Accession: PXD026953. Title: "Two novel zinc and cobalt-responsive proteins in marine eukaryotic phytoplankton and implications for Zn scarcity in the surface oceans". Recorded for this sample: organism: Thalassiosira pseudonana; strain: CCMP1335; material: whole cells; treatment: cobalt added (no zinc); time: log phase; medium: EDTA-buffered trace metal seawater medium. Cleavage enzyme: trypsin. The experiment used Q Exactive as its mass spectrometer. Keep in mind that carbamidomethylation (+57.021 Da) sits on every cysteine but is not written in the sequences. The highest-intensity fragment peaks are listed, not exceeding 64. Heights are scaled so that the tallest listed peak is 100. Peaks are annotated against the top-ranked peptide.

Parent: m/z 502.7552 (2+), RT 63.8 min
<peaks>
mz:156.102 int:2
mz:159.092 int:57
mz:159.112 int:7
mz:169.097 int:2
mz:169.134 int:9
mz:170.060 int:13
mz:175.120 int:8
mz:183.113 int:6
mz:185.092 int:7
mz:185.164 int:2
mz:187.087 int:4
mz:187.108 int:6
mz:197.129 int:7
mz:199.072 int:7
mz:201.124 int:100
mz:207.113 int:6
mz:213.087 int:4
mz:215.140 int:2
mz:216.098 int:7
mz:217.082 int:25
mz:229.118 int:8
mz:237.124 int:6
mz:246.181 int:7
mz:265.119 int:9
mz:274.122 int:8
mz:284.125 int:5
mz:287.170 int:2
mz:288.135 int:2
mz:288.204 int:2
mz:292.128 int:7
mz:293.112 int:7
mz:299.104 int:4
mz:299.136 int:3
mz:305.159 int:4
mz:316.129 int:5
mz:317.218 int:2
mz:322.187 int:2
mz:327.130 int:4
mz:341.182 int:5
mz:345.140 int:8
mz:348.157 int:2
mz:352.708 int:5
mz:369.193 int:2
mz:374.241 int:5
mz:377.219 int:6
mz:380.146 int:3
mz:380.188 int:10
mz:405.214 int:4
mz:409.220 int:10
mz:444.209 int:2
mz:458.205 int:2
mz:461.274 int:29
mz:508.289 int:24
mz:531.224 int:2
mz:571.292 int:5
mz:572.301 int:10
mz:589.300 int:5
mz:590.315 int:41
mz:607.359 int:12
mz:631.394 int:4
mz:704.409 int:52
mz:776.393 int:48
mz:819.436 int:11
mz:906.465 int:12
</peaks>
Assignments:
y2 +VK: 246.181
y3 +A: 317.218
y4 +G: 374.241
y5 +S: 461.274
y6 +E: 590.315
y7 +W: 776.393
b2 +DL: 229.118
y6-H2O: 572.301
y7-NH3++: 380.188
a2: 201.124
internal-ES-H2O: 199.072
internal-SGA: 216.098
internal-ES: 217.082
internal-WE-CO: 288.135
internal-WE: 316.129
internal-ESGA: 345.140
imm(W): 159.092
Matches:
* DLWESGAVK (prob. 0.99)
Mods: none
Formula: C45H69N11O15
Precursor mass error: -1.6 ppm
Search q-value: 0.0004
Protein match: Phosphoadenosine-phosphosulphate reductase (THAPSDRAFT_24887, B8CCL3)
Precursor neutral mass: 1003.496 Da
Likely interfering peptide: VSDPVVSFR [z=2] - y1 175.120, b2 187.108, y2 322.187, y3 409.220, y4 508.289, y5 607.359, y6 704.409, y7 819.436, y8 906.465